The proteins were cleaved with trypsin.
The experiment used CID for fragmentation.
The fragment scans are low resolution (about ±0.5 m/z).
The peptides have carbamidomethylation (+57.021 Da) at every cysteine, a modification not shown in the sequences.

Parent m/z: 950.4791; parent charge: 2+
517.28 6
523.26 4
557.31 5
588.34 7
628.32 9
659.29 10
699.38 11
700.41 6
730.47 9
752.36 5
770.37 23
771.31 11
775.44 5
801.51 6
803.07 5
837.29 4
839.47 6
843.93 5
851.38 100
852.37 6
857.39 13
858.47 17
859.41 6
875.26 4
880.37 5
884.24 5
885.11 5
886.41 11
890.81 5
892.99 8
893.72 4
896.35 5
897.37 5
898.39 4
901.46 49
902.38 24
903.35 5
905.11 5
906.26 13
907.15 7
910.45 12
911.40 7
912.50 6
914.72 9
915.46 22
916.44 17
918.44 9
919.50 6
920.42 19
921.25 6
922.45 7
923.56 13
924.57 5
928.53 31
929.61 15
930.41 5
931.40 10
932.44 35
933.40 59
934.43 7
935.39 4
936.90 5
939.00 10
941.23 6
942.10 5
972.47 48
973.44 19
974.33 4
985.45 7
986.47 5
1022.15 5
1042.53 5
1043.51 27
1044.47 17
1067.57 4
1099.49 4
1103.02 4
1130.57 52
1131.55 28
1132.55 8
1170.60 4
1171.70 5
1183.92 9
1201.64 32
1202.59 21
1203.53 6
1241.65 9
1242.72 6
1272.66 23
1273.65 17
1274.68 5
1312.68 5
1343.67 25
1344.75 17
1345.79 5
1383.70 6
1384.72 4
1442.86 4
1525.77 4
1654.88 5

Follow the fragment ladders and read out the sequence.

The neutral mass is 1898.944 Da for the 2+ precursor at m/z 950.4791.

y-ion series, C-terminus onward, starting at 19.018 (water plus a proton):
y? 517.28: +498.26 = residues left unassigned
y? 588.34: +71.06 = A
y? 659.29: +70.95 = A
y? 730.47: +71.18 = A
y? 801.51: +71.04 = A
y? 858.47: +56.96 = G
y? 915.46: +56.99 = G
y? 972.47: +57.01 = G
y? 1043.51: +71.04 = A
y? 1130.57: +87.06 = S
y? 1201.64: +71.07 = A
y? 1272.66: +71.02 = A
y? 1343.67: +71.01 = A
y? 1442.86: +99.19 = V
What remains between the final y ion and the whole peptide (MH+)? 457.09 = residues left unassigned

b ladder as read from the N-terminus, with a proton (1.007) as the base:
b? 557.31: +556.30 = residues left unassigned
b? 628.32: +71.01 = A
b? 699.38: +71.06 = A
b? 770.37: +70.99 = A
b? 857.39: +87.02 = S
b? 928.53: +71.14 = A
b? 985.45: +56.92 = G
b? 1042.53: +57.08 = G
b? 1099.49: +56.96 = G
b? 1170.60: +71.11 = A
b? 1241.65: +71.05 = A
b? 1312.68: +71.03 = A
b? 1383.70: +71.02 = A
b? 1525.77: +142.07 = possibly A + A
b? 1654.88: +129.11 = E
The gap from the last b ion to the whole peptide (MH+, less water) is 227.06, which corresponds to a gap that may be A + R, or K/Q + V, or L/I + N (this step gives no order)

These singly charged ions give only part of the sequence: {457.09}VAAASAGGGAAAA{142.07}E{227.06}.

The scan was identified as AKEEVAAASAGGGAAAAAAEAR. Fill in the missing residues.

AKEE accounts for the 457.09 gap (calc. 457.217).
AA accounts for the 142.07 gap (calc. 142.074).
AR accounts for the 227.06 gap (calc. 227.138).
The whole peptide comes to 1898.945 Da, against 1898.944 measured.

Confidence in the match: very strong, 99%
Annotated peaks:
  517.28 y5
  557.31 b5
  588.34 y6
  628.32 b6
  659.29 y7
  699.38 b7
  700.41 b7 isotope
  730.47 y8
  752.36 b8-H2O
  770.37 b8
  771.31 b8 isotope
  801.51 y9
  839.47 b9-H2O
  851.38 y20++
  857.39 b9
  858.47 y10
  859.41 y10 isotope
  897.37 y11-H2O
  910.45 b10-H2O
  915.46 y11
  928.53 b10
  929.61 b10 isotope
  972.47 y12
  973.44 y12 isotope
  985.45 b11
  986.47 b11 isotope
  1042.53 b12
  1043.51 y13
  1044.47 y13 isotope
  1099.49 b13
  1130.57 y14
  1131.55 y14 isotope
  1170.60 b14
  1201.64 y15
  1202.59 y15 isotope
  1241.65 b15
  1242.72 b15 isotope
  1272.66 y16
  1273.65 y16 isotope
  1312.68 b16
  1343.67 y17
  1344.75 y17 isotope
  1383.70 b17
  1384.72 b17 isotope
  1442.86 y18
  1525.77 b19
  1654.88 b20